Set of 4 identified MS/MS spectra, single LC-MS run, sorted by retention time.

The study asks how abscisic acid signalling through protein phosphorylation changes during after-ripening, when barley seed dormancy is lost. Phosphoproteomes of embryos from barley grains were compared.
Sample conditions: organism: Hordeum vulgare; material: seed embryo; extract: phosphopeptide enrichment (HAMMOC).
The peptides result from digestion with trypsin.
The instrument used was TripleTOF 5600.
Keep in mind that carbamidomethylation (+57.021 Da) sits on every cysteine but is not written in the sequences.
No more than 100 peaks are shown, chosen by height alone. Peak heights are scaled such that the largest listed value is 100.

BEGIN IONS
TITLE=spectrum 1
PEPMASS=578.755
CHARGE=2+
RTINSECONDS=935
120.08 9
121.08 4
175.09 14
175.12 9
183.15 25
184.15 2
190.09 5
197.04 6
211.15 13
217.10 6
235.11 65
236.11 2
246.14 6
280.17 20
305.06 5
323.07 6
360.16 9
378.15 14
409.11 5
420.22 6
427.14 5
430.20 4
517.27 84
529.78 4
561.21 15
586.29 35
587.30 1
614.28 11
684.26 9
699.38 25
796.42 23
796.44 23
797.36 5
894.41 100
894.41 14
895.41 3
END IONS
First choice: DFPIS(ph)PSSAR [99%]
Mods: phosphorylation on S5 | Elemental formula: C47H74N13O19P | Calculated mass: 1155.4962 Da | Bond coverage: 6 of 9 | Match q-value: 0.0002 | Order taken from the database: D1-F2, S7-A9
Explained peaks: {"175.12": "y(1)", "420.22": "y(4)", "517.27": "y(5)", "684.26": "y(6)", "797.36": "y(7)", "894.41": "y(8)", "360.16": "b(3)", "586.29": "y(6)-H3PO4", "699.38": "y(7)-H3PO4", "796.44": "y(8)-H3PO4", "235.11": "a(2)", "378.15": "internal PIS(ph)", "120.08": "imm F", "236.11": "a(2) M+1", "895.41": "y(8) M+1"}

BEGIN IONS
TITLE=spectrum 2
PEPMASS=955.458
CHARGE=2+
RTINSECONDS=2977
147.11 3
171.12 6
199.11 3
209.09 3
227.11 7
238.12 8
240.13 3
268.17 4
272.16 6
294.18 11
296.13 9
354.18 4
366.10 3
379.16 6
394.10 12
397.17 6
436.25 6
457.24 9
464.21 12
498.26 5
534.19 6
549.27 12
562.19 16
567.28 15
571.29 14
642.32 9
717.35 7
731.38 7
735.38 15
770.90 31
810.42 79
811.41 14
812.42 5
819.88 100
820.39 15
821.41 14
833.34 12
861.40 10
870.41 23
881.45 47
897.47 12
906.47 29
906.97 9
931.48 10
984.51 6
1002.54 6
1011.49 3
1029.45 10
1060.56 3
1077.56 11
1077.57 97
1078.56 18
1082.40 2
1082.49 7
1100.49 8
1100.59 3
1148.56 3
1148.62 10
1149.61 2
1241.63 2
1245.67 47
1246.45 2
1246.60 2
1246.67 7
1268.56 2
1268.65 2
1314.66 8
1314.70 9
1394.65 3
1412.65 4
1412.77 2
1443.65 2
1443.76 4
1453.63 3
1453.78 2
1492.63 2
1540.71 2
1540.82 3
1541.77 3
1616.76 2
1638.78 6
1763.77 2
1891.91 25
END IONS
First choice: VATPES(ph)PAPVAPAANYFK [99%]
Mods: phosphorylation on S6 | Elemental formula: C85H129N20O28P | Calculated mass: 1908.9023 Da | Bond coverage: 13 of 17 | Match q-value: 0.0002 | Order taken from the database: V1-A2, P4-E5, P9-V10, P12-A13
Explained peaks: {"147.11": "y(1)", "294.18": "y(2)", "457.24": "y(3)", "571.29": "y(4)", "642.32": "y(5)", "810.42": "y(7)", "881.45": "y(8)", "1077.57": "y(10)", "1148.62": "y(11)", "1245.67": "y(12)", "1412.65": "y(13)", "1638.78": "y(15)", "819.88": "y(15)++", "870.41": "y(16)++", "272.16": "b(3)", "498.26": "b(5)", "833.34": "b(8)", "1029.45": "b(10)", "1100.49": "b(11)", "1616.76": "b(16)", "1060.56": "y(10)-NH3", "1314.70": "y(13)-H3PO4", "1394.65": "y(13)-H2O", "770.90": "y(15)-H3PO4++", "821.41": "y(16)-H3PO4++", "861.40": "y(16)-H2O++", "567.28": "b(6)-H3PO4", "735.38": "b(8)-H3PO4", "931.48": "b(10)-H3PO4", "1002.54": "b(11)-H3PO4", "1082.49": "b(11)-H2O", "1241.63": "b(14)-H3PO4", "906.47": "prec-H3PO4++", "240.13": "internal APA", "354.18": "internal PAAN", "394.10": "internal PES(ph)", "562.19": "internal PES(ph)PA", "811.41": "y(7) M+1", "812.42": "y(7) M+2", "820.39": "y(15)++ M+1", "906.97": "prec-H3PO4++ M+1", "1078.56": "y(10) M+1", "1246.67": "y(12) M+1"}

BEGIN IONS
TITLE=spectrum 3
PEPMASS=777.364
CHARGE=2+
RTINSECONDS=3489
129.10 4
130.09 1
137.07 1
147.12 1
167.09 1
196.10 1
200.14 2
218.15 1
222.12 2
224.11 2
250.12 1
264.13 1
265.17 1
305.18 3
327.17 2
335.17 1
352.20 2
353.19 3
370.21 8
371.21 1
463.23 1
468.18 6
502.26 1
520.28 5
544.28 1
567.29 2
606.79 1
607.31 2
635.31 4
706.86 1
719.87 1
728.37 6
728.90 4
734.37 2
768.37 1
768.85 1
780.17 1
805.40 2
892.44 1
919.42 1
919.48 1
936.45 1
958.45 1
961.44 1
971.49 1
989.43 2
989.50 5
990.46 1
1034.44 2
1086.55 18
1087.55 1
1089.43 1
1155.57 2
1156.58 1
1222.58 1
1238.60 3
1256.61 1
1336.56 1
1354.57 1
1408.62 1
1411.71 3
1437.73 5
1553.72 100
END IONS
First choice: AKTS(ph)PPSAVDGSASAK [90%]; alternatively AKT(ph)SPPSAVDGSASAK [10%]
Localization is not certain.
Mods: phosphorylation on S4 | Elemental formula: C61H105N18O27P | Calculated mass: 1552.7134 Da | Bond coverage: 11 of 15 | Order taken from the database: A1-K2, T3-S4, G11-A13
Explained peaks (top candidate): {"147.12": "y(1)", "218.15": "y(2)", "305.18": "y(3)", "520.28": "y(6)", "635.31": "y(7)", "734.37": "y(8)", "805.40": "y(9)", "892.44": "y(10)", "989.50": "y(11)", "1086.55": "y(12)", "1354.57": "y(14)", "200.14": "b(2)", "468.18": "b(4)", "919.42": "b(9)", "1034.44": "b(10)", "1336.56": "b(14)", "129.10": "y(1)-H2O", "130.09": "y(1)-NH3", "502.26": "y(6)-H2O", "971.49": "y(11)-H2O", "1155.57": "y(13)-H3PO4", "1256.61": "y(14)-H3PO4", "370.21": "b(4)-H3PO4", "1238.60": "b(14)-H3PO4", "728.37": "prec-H3PO4++", "768.37": "prec-H2O++", "768.85": "prec-NH3++", "1553.72": "prec", "1087.55": "y(12) M+1", "1156.58": "y(13)-H3PO4 M+1"}

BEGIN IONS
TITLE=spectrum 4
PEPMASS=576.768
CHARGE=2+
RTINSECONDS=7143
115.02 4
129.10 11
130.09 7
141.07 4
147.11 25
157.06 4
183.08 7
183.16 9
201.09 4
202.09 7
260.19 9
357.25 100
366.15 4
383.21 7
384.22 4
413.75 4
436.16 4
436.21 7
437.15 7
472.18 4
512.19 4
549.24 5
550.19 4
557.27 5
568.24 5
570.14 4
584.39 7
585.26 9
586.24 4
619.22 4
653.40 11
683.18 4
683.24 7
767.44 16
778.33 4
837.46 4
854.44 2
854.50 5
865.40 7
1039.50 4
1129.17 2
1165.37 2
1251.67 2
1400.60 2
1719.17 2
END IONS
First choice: (ac)-ASSNS(ph)GGIPIK [98%]
Mods: acetylation on the N-terminus and phosphorylation on S5 | Elemental formula: C45H78N13O20P | Calculated mass: 1151.5224 Da | Bond coverage: 6 of 10 | Order taken from the database: S3-S5, G6-I8
Explained peaks: {"147.11": "y(1)", "260.19": "y(2)", "357.25": "y(3)", "584.39": "y(6)", "1039.50": "y(10)", "201.09": "b(2)", "129.10": "y(1)-H2O", "130.09": "y(1)-NH3", "653.40": "y(7)-H3PO4", "767.44": "y(8)-H3PO4", "384.22": "y(8)-H3PO4++", "183.08": "b(2)-H2O"}